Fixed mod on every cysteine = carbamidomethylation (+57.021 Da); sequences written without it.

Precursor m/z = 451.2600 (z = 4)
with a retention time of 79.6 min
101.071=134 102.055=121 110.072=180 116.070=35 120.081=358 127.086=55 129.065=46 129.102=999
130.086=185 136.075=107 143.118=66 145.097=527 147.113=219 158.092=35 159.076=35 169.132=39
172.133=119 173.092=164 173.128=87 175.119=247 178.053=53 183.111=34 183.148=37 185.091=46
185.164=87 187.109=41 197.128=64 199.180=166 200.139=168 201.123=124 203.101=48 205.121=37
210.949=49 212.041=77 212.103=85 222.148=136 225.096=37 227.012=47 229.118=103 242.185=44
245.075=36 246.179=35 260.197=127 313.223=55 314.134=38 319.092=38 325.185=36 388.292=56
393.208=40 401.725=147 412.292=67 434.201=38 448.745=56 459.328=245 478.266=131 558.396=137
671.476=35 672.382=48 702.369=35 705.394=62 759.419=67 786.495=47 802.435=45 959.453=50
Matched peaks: 147.113 = y1 +K; 260.197 = y2 +L; 388.292 = y3 +K; 459.328 = y4 +A; 558.396 = y5 +V; 671.476 = y6 +L; 173.092 = b2 +TA; 129.102 = y1-H2O; 130.086 = y1-NH3; 242.185 = y2-H2O; 212.103 = b3-H2O; 145.097 = a2; 313.223 = AKL internal; 412.292 = LVAK internal; 102.055 = imm. E
Best hit: TAGVKVETTEDLVAKLK
Conf.: 0.90
Modified residues: none; Precursor mass error: -4.9 ppm; Intensity explained: 44%; From protein: Electron transfer flavoprotein subunit beta (ETFB, P38117); Organism: Homo sapiens; Stretches of unproven order: T1-A2, G3-D11

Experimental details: Sample organism: Homo sapiens. Recorded for this sample: material: peripheral blood mononuclear cells; treatment: inflammatory stimulation; extract: cytoplasmic protein fraction; method: Q Exactive, shotgun LC-MS/MS. Peptides were produced with trypsin as the protease. Peptides were fragmented with HCD.